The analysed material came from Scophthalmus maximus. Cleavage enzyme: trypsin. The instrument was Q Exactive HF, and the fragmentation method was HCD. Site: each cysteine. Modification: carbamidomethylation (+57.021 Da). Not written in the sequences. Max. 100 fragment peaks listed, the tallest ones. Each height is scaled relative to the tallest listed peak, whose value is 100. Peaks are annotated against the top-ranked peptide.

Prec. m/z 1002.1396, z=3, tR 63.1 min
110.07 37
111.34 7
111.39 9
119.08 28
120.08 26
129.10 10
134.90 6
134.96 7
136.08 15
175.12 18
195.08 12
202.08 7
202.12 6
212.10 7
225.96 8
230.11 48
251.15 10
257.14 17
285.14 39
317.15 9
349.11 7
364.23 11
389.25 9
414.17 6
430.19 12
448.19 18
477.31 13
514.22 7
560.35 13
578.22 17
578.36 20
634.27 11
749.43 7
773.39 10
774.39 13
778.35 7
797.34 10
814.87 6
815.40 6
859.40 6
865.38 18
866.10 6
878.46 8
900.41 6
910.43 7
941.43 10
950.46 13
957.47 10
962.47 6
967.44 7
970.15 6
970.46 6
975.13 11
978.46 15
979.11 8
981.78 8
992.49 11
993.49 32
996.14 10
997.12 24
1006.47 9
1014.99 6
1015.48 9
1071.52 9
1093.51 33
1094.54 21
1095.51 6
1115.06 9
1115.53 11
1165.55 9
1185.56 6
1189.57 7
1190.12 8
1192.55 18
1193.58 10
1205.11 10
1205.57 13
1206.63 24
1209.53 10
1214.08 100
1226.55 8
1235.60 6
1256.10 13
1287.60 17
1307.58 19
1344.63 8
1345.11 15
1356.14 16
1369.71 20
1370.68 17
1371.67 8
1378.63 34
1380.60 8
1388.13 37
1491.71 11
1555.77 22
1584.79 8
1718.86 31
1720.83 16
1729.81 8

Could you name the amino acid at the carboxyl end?
Arginine, symbol R.

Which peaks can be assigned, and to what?
- y22 2+, 1214.08
- b2, 230.11
- y25 2+, 1388.13
- imm(H), 110.07
- y12, 1378.63
- y9, 1093.51
- y11, 1307.58
- y7, 865.38
- y1, 175.12
- y10, 1192.55
- b5, 578.22
- y23 2+, 1287.60
- b25-H2O 2+, 1356.14
- y8, 978.46
- y22-NH3 2+, 1205.57
- y17 2+, 950.46
- y13, 1491.71
- y22-H2O 2+, 1205.11
- precursor-H2O 3+, 996.14
- int HL, 251.15
- y18 2+ isotope, 1015.48
- y18-NH3 2+, 1006.47
- y20 2+, 1115.06
- b3, 317.15
- y19 2+, 1071.52
- y21 2+, 1165.55
- y3, 389.25
- y15, 1729.81
- y24 2+, 1344.63
- b2-H2O, 212.10
- int SN, 202.08
- y6, 778.35
- b5-CH4SO, 514.22
- b4-NH3, 414.17
- y14 2+, 814.87
- y18 2+, 1014.99
- a2, 202.12

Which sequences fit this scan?
TQSNM(ox)PTSLEGLTHLADVDLSCNDLTR (99%)

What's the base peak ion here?
m/z 1214.08 is y22 2+: the last 22 residues (PTSLEGLTHLADVDLSCNDLTR), charge 2+.